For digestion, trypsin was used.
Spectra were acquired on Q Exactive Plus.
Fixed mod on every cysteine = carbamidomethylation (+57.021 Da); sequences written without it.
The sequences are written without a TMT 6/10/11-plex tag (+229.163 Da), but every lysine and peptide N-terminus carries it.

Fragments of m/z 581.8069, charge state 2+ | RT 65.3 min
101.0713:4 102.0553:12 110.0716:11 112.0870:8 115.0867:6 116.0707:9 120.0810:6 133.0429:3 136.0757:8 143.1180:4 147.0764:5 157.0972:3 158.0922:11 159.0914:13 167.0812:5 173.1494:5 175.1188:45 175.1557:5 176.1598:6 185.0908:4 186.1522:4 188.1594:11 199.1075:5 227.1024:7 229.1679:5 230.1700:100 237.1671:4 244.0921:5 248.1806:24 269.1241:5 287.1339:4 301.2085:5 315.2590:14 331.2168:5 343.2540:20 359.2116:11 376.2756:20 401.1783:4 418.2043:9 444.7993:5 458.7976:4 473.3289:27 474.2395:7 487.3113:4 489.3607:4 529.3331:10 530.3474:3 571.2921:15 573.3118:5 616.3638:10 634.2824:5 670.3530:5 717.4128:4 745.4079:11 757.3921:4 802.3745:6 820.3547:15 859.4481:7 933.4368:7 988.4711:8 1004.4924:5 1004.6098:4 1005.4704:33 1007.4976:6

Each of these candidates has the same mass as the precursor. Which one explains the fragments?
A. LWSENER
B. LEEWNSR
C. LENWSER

Best fit: A
Match counts for b and y ions: 9 for A, 3 for B and 4 for C.

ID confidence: almost certain
Assigned peaks:
y1	175.1188
y3	418.2043
y5	634.2824
y6	820.3547
b1	343.2540
b2	529.3331
b3	616.3638
b4	745.4079
b5	859.4481
y1-NH3	158.0922
y2-NH3	287.1339
y3-NH3	401.1783
a1	315.2590
a4	717.4128
E immonium	102.0553
R-NH3 immonium	112.0870
W immonium	159.0914
whole tag	230.1700